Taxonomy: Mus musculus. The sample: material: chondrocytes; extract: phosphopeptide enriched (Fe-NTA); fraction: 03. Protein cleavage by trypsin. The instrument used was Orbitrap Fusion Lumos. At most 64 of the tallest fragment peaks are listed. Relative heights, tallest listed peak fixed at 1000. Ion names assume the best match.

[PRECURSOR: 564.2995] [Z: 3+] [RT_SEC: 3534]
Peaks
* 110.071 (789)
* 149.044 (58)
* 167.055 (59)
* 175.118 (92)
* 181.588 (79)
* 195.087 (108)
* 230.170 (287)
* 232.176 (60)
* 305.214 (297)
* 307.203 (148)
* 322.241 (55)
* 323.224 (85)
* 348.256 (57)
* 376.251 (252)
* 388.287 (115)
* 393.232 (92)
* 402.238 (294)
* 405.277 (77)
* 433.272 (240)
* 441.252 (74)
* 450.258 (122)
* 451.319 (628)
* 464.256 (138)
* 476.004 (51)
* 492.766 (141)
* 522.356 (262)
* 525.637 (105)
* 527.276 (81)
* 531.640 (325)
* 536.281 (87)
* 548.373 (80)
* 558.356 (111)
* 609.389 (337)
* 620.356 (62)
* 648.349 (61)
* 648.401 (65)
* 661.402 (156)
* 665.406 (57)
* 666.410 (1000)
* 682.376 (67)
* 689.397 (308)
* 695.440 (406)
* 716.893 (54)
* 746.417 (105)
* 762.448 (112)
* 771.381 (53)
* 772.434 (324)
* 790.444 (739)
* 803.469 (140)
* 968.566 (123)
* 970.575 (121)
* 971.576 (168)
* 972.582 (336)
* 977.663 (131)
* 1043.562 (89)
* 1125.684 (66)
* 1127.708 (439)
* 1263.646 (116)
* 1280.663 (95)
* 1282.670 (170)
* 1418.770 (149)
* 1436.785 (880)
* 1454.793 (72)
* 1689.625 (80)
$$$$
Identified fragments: 451.32 y(1); 522.36 y(2); 609.39 y(3); 666.41 y(4); 803.47 y(5); 402.24 y(5) 2+; 376.25 b(1); 648.40 y(4)-H2O; 393.23 y(5)-H2O 2+; 558.36 b(3)-H3PO4; 689.40 b(4)-H3PO4; 790.44 b(5)-H3PO4; 464.26 b(6)-H3PO4 2+; 492.77 b(7)-H3PO4 2+; 536.28 b(8)-H3PO4 2+; 348.26 a(1); 531.64 parent-H3PO4 3+; 195.09 int. HG; 110.07 immonium H; 305.21 cleaved tag
Best hit: [+304.2071]-ALS[+79.9663]MTHGSAK[+304.2071]
How sure: good
Mods: a TMTpro tag on the N-terminus, phosphorylation on S3 and a TMTpro tag on K10
Precursor mass error: -0.2 ppm
Explained intensity: 49%
Bond coverage: 6 of 9
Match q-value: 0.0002
From protein: Sodium-dependent phosphate transporter 2 (Slc20a2, Q80UP8)
Neutral mass: 1689.877 Da
Stretches of unproven order: L2-T5